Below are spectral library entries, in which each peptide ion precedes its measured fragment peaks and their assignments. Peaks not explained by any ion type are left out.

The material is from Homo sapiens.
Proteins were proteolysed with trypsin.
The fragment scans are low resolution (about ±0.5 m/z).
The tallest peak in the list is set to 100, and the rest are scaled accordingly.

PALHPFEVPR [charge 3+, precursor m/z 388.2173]
{175.15, 3%} <y1+>
{372.84, 100%} <y6++>
{419.28, 22%} <b4+>
{420.29, 3%} <b4+ isotope>
{441.46, 3%} <y7++>
{497.99, 9%} <y8++>
{500.31, 16%} <y4+>
{501.37, 4%} <y4+ isotope>
{533.50, 23%} <y9++>
{647.42, 4%} <y5+>
{648.41, 1%} <y5+ isotope>
{744.47, 6%} <y6+>
{745.45, 2%} <y6+ isotope>
Assignment confidence: 99%